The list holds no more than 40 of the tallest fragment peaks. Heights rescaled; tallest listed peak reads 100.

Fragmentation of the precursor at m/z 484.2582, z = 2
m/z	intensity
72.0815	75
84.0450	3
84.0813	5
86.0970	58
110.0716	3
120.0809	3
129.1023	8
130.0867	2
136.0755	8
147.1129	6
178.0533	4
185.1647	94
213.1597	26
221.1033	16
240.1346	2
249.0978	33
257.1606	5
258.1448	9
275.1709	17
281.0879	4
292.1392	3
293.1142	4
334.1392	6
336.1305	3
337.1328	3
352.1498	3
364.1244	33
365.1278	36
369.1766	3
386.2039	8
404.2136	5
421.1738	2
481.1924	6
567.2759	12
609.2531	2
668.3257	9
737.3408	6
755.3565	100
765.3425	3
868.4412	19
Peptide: VLSTYEQK, probability 0.99
Molecular formula: C43H70N10O15; Theoretical neutral mass: 966.5022 Da; Mass error: -0.4 ppm; Explained intensity: 77%; Residues the ladder does not order: none
Fragment assignments:
mz,ion
755.36,y6
185.16,a2
72.08,imm(V)
86.10,imm(L/I)
213.16,b2
868.44,y7
275.17,y2
567.28,y4
258.14,y2-NH3
668.33,y5
386.20,y3-H2O
129.10,y1-H2O
136.08,imm(Y)
147.11,y1
737.34,y6-H2O
481.19,internal-STYE
334.14,internal-STY-H2O
257.16,y2-H2O
84.08,imm(K-NH3)
404.21,y3
293.11,internal-YE
369.18,y6-H2O++
84.05,imm(E-H2O)
352.15,internal-STY
421.17,internal-YEQ
130.09,y1-NH3

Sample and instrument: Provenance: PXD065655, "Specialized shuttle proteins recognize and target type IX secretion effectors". Taxon: Flavobacterium johnsoniae. Experimental condition: strain: CJ1827 (streptomycin-resistant derivative of ATCC 17061); material: cell lysate; medium: Casitone Yeast Extract (CYE); extract: anti-GFP co-immunoprecipitation after DSSO cross-linking. Peptides were produced with trypsin as the protease. For these measurements the instrument was Q Exactive Plus. Multiply charged fragments may be listed at their singly charged m/z, since the data were charge-deconvoluted.